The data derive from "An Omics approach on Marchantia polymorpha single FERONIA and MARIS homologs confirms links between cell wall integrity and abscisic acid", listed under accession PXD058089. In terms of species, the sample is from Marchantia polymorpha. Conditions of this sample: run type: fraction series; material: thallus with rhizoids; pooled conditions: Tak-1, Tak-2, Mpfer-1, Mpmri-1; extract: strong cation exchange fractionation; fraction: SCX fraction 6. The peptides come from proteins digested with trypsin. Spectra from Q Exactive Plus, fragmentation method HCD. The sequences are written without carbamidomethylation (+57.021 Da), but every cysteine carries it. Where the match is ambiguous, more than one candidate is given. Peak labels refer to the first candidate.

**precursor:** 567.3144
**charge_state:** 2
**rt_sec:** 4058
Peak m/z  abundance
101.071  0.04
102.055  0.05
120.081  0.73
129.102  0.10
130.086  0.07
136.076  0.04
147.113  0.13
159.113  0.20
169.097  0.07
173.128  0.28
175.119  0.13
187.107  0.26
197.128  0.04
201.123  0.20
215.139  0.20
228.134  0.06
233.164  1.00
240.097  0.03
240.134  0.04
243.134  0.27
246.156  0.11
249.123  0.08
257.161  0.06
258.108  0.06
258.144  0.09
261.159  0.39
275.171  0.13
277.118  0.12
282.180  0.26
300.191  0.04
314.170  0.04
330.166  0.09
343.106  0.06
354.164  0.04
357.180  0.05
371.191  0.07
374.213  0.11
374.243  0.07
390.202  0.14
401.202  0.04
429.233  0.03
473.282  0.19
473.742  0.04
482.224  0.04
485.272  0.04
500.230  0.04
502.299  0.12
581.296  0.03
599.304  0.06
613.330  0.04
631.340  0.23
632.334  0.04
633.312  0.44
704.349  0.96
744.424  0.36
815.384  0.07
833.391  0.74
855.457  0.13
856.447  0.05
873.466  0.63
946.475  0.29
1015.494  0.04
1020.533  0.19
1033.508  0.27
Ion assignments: 147.113 y1; 275.171 y2; 374.243 y3; 502.299 y4; 631.340 y5; 744.424 y6; 873.466 y7; 1020.533 y8; 261.159 b2; 390.202 b3; 632.334 b5; 129.102 y1-18; 130.086 y1-17; 257.161 y2-18; 258.144 y2-17; 613.330 y5-18; 855.457 y7-18; 856.447 y7-17; 485.272 b4-18; 233.164 a2; 215.139 int EL-28; 228.134 int QV; 240.097 int EQ-18; 243.134 int EL; 249.123 int FE-28; 258.108 int EQ; 277.118 int FE; 371.191 int LEQ; 101.071 imm. Q; 102.055 imm. E; 120.081 imm. F
ID: LFELEQVQK
Conf.: 0.99
Other contenders: n/a
Modified residues: none | Molecular formula: C52H84N12O16 | Calculated monoisotopic mass: 1132.6128 Da | Protein's organism: Marchantia polymorpha | Neutral mass: 1132.614 Da
Likely interfering peptide: VSLEACVQAR [z=2] - 175.119 y1; 187.107 b2; 246.156 y2; 300.191 b3; 374.213 y3; 429.233 b4; 473.282 y4; 633.312 y5; 704.349 y6; 833.391 y7; 946.475 y8; 1033.508 y9